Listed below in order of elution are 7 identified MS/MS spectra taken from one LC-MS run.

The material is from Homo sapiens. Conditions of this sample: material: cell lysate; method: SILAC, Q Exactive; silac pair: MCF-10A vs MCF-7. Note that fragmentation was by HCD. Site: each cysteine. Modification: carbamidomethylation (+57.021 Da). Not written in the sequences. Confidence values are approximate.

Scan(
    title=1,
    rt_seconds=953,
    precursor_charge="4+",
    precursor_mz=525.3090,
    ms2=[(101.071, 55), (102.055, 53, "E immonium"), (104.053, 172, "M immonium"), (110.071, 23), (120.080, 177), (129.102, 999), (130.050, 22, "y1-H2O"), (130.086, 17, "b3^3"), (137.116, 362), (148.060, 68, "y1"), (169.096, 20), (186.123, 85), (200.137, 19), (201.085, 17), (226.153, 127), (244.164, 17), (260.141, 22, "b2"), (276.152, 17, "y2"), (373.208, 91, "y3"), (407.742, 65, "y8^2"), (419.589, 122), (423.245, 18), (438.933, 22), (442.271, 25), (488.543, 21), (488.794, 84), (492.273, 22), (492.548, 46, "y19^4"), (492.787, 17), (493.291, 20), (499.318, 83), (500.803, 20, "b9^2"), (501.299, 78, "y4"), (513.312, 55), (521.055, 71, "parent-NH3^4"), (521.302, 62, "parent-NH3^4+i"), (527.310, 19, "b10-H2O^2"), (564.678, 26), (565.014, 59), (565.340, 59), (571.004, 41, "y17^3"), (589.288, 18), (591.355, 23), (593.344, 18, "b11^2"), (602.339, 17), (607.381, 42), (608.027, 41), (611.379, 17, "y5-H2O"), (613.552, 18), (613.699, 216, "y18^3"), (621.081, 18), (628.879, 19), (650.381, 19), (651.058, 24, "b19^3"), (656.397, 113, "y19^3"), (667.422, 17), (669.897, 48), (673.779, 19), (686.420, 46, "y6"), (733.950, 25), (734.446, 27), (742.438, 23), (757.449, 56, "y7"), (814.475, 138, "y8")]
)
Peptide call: MKKVRGTAKANVGAGKKPKE
Confidence: very high, 99%
Share of listed intensity explained: 34% | Residues the ladder does not order: V4-K9, A10-N11, G15-K16

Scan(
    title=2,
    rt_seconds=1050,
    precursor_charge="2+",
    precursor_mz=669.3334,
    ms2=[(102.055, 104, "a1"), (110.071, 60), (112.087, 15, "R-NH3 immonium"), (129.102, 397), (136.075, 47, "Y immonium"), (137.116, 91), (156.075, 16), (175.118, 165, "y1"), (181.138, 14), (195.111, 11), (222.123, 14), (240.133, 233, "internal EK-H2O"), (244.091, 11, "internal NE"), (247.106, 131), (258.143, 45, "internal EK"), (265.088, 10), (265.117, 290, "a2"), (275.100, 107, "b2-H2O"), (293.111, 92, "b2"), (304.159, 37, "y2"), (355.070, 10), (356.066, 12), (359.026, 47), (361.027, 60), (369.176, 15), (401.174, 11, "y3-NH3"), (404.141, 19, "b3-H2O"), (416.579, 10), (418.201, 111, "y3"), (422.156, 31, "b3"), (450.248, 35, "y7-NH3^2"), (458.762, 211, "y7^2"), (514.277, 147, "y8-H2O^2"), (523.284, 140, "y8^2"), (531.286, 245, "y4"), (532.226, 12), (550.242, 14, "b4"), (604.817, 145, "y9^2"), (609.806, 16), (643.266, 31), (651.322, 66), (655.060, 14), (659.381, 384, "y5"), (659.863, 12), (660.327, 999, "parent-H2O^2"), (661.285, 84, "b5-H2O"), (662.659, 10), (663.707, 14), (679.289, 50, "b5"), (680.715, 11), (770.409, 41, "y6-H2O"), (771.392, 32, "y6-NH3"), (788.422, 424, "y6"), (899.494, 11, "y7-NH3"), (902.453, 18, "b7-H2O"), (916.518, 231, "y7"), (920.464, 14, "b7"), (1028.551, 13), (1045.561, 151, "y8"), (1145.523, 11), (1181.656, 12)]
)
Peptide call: EYEKEKLNER
Confidence: very high, 99%
Share of listed intensity explained: 81% | Residues the ladder does not order: none

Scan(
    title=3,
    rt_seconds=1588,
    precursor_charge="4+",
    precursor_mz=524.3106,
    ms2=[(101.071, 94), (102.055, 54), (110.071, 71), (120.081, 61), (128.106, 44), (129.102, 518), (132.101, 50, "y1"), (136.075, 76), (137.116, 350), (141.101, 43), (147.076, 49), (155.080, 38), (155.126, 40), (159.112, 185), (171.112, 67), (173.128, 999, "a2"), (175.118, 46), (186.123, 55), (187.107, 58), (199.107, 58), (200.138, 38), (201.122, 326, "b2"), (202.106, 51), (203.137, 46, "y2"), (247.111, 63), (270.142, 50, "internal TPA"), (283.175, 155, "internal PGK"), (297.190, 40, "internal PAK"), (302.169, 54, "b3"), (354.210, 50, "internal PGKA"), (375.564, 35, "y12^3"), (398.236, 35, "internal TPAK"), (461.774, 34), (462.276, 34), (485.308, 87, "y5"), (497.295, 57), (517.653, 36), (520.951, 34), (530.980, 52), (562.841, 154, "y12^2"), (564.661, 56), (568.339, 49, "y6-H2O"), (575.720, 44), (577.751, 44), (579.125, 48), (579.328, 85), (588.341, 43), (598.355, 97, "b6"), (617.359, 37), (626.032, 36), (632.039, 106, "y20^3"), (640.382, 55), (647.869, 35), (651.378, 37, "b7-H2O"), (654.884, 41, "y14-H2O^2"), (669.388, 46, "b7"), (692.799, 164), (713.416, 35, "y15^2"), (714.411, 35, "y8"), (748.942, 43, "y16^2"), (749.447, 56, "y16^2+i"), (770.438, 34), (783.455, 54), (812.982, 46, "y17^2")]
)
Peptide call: TVTPAKAVTTPGKKGATPGKAL
Confidence: high, 90%
Share of listed intensity explained: 47% | Residues the ladder does not order: T1-V2, P4-A5, V8-T10, P11-K14, G15-T17, P18-K20

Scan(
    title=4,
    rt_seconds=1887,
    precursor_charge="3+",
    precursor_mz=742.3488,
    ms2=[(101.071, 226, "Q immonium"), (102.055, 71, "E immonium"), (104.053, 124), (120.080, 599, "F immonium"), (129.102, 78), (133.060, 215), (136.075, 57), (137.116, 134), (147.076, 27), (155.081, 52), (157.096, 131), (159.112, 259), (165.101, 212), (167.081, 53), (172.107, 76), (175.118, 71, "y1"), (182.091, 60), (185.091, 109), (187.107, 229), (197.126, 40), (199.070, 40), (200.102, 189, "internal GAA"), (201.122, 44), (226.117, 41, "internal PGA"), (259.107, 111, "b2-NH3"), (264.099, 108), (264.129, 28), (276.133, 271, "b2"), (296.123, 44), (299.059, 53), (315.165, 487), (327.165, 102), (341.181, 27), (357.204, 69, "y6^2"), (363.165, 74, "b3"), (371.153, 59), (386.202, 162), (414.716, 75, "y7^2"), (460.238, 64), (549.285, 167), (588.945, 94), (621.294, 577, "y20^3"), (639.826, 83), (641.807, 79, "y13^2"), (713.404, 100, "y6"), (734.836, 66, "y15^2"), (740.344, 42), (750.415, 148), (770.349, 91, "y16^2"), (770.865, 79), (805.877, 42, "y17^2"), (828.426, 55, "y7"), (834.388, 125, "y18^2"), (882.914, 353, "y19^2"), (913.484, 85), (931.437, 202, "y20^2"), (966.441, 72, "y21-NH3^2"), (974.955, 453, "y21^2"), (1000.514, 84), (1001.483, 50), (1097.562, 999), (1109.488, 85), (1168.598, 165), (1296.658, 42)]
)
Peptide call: FQSPPGAAGEGPGGADDEGPVRR with an M+1 precursor
Confidence: high, 90%
Share of listed intensity explained: 44% | Residues the ladder does not order: F1-Q2, G9-E10, G11-D16, E18-R22

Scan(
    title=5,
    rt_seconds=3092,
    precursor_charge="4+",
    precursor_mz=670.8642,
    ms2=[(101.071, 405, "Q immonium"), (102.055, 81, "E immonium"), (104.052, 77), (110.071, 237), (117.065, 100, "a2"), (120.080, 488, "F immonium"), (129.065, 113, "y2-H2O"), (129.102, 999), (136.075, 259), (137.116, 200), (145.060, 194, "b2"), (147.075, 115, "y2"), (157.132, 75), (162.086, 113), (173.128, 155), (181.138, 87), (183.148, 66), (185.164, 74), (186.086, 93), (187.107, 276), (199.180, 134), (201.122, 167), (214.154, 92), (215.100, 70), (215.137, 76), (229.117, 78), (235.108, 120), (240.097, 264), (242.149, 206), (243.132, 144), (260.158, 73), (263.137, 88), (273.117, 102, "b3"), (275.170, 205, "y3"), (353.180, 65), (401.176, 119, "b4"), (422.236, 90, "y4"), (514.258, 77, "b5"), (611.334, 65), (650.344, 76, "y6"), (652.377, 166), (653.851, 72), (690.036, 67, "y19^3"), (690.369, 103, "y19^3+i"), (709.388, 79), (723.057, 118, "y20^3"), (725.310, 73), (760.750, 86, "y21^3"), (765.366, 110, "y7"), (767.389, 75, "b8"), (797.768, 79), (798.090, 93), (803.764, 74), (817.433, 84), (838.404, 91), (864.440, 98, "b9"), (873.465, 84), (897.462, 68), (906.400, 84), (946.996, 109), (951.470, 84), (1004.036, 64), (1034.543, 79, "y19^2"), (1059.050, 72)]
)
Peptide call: SGQQIVGPPRKKSPNELVDDLFKGA
Confidence: high, 90%
Share of listed intensity explained: 34% | Residues the ladder does not order: S1-G2, G7-P8, R10-V18, D20-L21, G24-A25

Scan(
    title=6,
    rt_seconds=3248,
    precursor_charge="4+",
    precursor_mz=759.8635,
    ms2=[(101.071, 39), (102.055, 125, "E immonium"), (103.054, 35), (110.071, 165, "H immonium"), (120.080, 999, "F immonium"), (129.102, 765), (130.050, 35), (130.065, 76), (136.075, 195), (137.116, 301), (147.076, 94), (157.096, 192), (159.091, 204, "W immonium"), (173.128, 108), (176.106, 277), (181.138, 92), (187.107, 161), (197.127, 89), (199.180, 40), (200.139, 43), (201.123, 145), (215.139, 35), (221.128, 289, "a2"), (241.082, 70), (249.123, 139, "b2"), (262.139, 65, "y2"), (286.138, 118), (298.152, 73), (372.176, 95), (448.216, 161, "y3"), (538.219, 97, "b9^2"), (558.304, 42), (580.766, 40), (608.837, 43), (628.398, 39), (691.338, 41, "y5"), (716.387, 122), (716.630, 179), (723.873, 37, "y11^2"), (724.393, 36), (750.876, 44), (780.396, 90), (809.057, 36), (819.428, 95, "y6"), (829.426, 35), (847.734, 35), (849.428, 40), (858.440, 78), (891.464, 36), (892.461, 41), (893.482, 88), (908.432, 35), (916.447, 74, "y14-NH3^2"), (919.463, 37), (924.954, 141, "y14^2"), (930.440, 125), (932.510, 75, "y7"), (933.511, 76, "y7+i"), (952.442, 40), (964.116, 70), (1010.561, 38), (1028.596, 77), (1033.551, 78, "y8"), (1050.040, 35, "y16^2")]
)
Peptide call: FTDDDKTDHLSWEWNLTIKKDWKD
Confidence: high, 90%
Share of listed intensity explained: 39% | Residues the ladder does not order: F1-T2, D3-D8, S11-E13, W14-L16, K20-D21, K23-D24

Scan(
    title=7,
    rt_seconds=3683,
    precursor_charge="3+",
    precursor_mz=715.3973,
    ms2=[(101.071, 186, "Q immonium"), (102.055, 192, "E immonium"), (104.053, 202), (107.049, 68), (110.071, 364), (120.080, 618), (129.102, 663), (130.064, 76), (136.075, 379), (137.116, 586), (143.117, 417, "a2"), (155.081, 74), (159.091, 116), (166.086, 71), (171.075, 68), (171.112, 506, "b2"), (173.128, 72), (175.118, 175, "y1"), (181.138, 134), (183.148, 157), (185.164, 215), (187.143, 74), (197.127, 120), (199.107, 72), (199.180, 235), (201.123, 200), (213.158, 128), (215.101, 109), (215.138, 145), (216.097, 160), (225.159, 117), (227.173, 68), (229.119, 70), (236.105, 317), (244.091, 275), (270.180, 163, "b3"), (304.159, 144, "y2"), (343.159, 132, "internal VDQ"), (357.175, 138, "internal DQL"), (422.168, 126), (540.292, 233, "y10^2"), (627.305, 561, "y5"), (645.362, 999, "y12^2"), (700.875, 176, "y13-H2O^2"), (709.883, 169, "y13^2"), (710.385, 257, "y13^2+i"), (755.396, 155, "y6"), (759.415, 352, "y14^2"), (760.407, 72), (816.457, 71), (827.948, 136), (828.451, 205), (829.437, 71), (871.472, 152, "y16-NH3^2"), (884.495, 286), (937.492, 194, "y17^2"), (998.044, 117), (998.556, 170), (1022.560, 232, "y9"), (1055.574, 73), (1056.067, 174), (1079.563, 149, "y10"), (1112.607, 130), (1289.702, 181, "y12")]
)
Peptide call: GLVDQLVEPLGPGLKPPEER with an M+1 precursor
Confidence: high, 90%
Share of listed intensity explained: 44% | Residues the ladder does not order: G1-L2, D4-L6, P9-L10, P12-L14, P16-E18